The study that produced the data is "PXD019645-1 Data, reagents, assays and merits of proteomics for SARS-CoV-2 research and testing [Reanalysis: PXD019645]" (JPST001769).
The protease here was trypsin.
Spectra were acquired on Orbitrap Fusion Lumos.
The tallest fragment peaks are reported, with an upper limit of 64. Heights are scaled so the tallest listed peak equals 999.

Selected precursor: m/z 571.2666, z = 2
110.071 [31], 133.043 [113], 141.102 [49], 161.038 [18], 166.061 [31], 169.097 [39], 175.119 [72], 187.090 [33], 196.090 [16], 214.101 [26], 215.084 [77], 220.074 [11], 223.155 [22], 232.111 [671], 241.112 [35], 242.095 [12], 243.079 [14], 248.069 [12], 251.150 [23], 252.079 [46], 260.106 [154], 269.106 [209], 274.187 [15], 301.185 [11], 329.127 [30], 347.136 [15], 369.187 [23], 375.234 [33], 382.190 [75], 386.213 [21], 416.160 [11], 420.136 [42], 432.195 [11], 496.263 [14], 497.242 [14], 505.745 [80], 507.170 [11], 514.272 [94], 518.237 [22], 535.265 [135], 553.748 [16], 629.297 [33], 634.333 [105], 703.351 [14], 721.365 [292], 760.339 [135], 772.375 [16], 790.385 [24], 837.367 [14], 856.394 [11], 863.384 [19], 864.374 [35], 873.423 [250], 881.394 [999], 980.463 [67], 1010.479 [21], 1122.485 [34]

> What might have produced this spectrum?
MHLMDQPNR
Estimated confidence: 0.99

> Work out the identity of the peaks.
[(110.071, "imm(H)"), (175.119, "y1"), (241.112, "a2"), (269.106, "b2"), (369.187, "y3-NH3"), (382.190, "b3"), (386.213, "y3"), (496.263, "y4-H2O"), (497.242, "y4-NH3"), (505.745, "y8(2+)"), (514.272, "y4"), (629.297, "y5"), (760.339, "y6"), (856.394, "y7-NH3"), (873.423, "y7"), (1010.479, "y8")]